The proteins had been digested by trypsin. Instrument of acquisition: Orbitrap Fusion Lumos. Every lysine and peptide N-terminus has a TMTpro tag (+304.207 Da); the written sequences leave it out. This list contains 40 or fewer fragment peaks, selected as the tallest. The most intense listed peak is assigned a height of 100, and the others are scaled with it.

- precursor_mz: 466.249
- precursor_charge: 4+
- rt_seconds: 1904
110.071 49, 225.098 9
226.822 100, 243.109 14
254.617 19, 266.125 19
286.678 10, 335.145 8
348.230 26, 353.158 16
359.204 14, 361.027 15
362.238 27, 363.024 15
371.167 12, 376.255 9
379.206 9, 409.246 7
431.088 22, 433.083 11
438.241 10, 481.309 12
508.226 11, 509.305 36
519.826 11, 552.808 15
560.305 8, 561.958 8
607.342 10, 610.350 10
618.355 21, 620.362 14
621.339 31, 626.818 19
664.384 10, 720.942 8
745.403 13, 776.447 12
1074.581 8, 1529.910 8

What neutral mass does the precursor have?
Mass (neutral) 1860.967 Da, computed as (m/z − 1.00728) × 4.

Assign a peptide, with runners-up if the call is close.
GFTPSRPGHLHGAHS - 99%

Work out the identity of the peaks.
243.109 -> y2, 371.167 -> y4, 508.226 -> y5, 254.617 -> y5^2+, 626.818 -> y12^2+, 362.238 -> b1, 509.305 -> b2, 610.350 -> b3, 552.808 -> b8^2+, 621.339 -> b9^2+, 225.098 -> y2-H2O, 353.158 -> y4-H2O, 481.309 -> a2, 266.125 -> int. HGA, 379.206 -> int. LHGA, 110.071 -> immonium H

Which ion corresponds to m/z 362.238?
That's b1 at m/z 362.238, in other words the first residue (G), charge 1+.